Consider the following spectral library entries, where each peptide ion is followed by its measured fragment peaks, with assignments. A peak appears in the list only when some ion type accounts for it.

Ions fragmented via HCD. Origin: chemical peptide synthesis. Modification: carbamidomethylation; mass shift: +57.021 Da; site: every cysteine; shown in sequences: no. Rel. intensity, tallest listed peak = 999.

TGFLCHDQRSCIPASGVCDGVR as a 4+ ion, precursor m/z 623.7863
(110.071, 73) imm H
(120.081, 272) imm F
(131.081, 46) a2
(133.043, 136) imm C(cam)
(141.103, 75) int PA-CO
(158.092, 52) y1-NH3
(159.077, 87) b2
(169.098, 82) int PA
(175.119, 246) y1
(238.118, 77) int PAS-H2O
(256.129, 41) int PAS
(276.064, 50) int CD
(303.636, 112) y5^2
(306.145, 154) b3
(313.151, 77) int PASG
(331.209, 679) y3
(333.086, 68) int CDG
(404.161, 50) int SGVC
(446.236, 303) y4
(532.227, 49) int QRSC
(558.252, 40) b9^2
(589.244, 95) y5-NH3
(606.266, 999) y5
(672.781, 111) b11-H2O^2
(681.787, 663) b11^2
(688.311, 49) y6-NH3
(705.334, 103) y6
(738.328, 326) b12^2
(762.351, 172) y7
(786.855, 45) b13^2
(822.381, 57) b14^2
(831.349, 129) b7
(849.388, 248) y8
(885.399, 40) b16-H2O^2
(885.900, 49) b16-H2O^2+i
(894.396, 50) b16^2
(920.419, 73) y9
(1017.486, 63) y10
(1447.646, 76) a12
(1475.652, 51) b12
Estimated confidence: 0.99